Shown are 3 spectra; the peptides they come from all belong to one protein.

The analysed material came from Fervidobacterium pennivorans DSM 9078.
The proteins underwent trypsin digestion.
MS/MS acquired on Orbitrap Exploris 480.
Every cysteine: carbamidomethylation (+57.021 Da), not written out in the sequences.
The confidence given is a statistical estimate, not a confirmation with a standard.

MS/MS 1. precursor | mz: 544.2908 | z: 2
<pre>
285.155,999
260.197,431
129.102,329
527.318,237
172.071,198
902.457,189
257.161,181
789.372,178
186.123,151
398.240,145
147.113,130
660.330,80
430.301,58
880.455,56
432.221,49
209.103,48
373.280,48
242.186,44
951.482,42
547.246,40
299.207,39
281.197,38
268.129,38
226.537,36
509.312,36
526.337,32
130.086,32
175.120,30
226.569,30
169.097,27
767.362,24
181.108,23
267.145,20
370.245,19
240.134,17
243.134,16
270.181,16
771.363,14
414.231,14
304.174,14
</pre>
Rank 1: GKIEIDQER (0.99)
Matched peaks:
y1+	175.120
y3+	432.221
y4+	547.246
y5+	660.330
y6+	789.372
y7+	902.457
b2+	186.123
b3+	299.207
y6-H2O+	771.363
b2-NH3+	169.097
b3-H2O+	281.197

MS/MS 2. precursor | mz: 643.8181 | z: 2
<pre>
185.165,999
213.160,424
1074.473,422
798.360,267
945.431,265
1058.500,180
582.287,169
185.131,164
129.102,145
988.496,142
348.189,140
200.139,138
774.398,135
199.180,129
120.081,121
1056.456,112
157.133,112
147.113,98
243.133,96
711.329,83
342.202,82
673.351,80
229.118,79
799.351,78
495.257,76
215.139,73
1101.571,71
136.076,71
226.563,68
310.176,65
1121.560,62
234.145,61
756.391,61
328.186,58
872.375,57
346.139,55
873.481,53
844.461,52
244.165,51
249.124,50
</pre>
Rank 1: VIEFSESFNSK (0.99)
Matched peaks:
y1+	147.113
y2+	234.145
y3+	348.189
y4+	495.257
y5+	582.287
y6+	711.329
y7+	798.360
y8+	945.431
y9+	1074.473
b2+	213.160
b3+	342.202
y1-H2O+	129.102
y9-H2O+	1056.456
a2+	185.165
internal IE-CO	215.139
internal IE	243.133
immonium F	120.081

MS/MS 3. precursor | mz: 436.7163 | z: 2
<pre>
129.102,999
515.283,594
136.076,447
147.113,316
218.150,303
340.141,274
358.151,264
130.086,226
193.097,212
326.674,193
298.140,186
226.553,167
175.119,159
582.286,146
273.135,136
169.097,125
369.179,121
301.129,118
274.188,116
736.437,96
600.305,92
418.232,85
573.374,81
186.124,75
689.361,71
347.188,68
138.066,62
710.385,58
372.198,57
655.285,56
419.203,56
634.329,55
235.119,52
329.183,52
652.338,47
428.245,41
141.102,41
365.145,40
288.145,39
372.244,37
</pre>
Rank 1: GYHPAEAK (0.99)
Matched peaks:
y1+	147.113
y2+	218.150
y3+	347.188
y4+	418.232
y5+	515.283
y6+	652.338
y6++	326.674
b3+	358.151
b6+	655.285
y1-H2O+	129.102
y1-NH3+	130.086
y3-H2O+	329.183
y6-H2O+	634.329
b3-H2O+	340.141
a2+	193.097
internal PA-CO	141.102
internal PA	169.097
internal HP	235.119
internal YH-CO	273.135
internal PAE	298.140
internal YH	301.129
internal PAEA	369.179
immonium Y	136.076

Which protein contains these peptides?
NADH:ubiquinone oxidoreductase chain I-like protein (Ferpe_0348, H9UAE6).

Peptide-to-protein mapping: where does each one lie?
GKIEIDQER (6-14), VIEFSESFNSK (29-39), GYHPAEAK (40-47).

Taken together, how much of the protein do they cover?
Coverage 37% (28/76 residues).